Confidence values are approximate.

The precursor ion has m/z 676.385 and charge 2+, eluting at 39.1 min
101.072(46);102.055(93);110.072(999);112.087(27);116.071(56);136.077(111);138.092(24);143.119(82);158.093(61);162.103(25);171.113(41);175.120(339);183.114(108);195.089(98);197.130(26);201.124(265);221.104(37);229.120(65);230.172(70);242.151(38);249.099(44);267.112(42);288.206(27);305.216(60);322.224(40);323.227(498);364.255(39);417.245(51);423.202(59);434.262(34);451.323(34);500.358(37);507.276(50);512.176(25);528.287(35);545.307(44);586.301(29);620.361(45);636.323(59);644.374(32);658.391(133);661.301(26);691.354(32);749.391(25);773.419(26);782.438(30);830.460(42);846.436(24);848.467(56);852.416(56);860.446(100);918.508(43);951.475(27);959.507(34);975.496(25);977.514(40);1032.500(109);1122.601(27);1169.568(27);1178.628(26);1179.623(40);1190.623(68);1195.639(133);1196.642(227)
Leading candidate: (+304.21)-EMASEVLLR
Match probability: 90%
PTMs: a TMTpro tag on the N-terminus
Formula: C52[13C]7H103N13[15N]2O18S
Monoisotopic mass: 1350.7502 Da
Bonds covered: 6 of 8
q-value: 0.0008
Protein match: DNA fragmentation factor subunit alpha (Dffa, O54786)
Residues: 230-238
Species: Mus musculus
Precursor neutral mass: 1350.755 Da
Order not fixed by the main ion series: M2-A3, S4-E5
Explained peaks: 102.055: immonium E | 112.087: immonium R-NH3 | 158.093: y1-NH3 | 175.120: y1 | 288.206: y2 | 305.216: cleaved tag | 434.262: b1 | 500.358: y4 | 636.323: b3 | 852.416: b5 | 918.508: y8 | 951.475: b6

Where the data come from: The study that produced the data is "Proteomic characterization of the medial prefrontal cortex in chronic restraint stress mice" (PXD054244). Species of origin: Mus musculus. The digestion used trypsin. Data acquired on Orbitrap Fusion Lumos.